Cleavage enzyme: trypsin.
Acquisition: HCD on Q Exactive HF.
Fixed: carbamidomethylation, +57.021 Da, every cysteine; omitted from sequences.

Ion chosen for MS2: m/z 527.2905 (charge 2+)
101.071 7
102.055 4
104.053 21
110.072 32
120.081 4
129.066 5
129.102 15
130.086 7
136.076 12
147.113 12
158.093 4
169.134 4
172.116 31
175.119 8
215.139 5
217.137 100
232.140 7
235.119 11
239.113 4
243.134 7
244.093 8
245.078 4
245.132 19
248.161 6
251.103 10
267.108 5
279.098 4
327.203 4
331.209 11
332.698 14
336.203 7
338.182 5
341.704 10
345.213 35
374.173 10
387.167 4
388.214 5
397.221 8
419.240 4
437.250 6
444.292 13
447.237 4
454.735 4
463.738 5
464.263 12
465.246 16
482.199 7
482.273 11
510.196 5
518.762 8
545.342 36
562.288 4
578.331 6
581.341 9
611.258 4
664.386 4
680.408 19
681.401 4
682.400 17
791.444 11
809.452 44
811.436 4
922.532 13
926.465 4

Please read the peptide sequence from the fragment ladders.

Precursor neutral mass is 1052.566 Da (m/z 527.2905, charge state 2+).

y-ion series, C-terminus onward, starting at 19.018 (water plus a proton):
y1 147.113: +128.095 = K
y2 248.161: +101.048 = T
y3 345.213: +97.052 = P
y4 482.273: +137.060 = H
y5 581.341: +99.068 = V
y6 680.408: +99.067 = V
y7 809.452: +129.044 = E
y8 922.532: +113.080 = L/I
Taking the last y ion from MH+ leaves 131.04 = M

b series, read from the N-terminus, beginning at a proton (1.007):
b2 245.132: +244.125 = possibly F + P, or L/I + M
b3 374.173: +129.041 = E

MLEVVHPTK, calculated mass 1052.569 Da, is the peptide that was matched. Caveat: nothing in these steps tells L from I.

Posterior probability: 99%
Identified fragments: {"immonium E": 102.055, "immonium M": 104.053, "immonium H": 110.072, "y_1-H2O+": 129.102, "y_1-NH3+": 130.086, "y_1+": 147.113, "internal-LE-CO": 215.139, "a_2+": 217.137, "internal-HP": 235.119, "internal-LE": 243.134, "b_2+": 245.132, "y_2+": 248.161, "y_3-H2O+": 327.203, "internal-VVH": 336.203, "y_3+": 345.213, "b_3+": 374.173, "y_4-H2O+": 464.263, "y_4-NH3+": 465.246, "y_4+": 482.273, "y_5+": 581.341, "y_6+": 680.408, "y_7-H2O+": 791.444, "y_7+": 809.452, "y_8+": 922.532}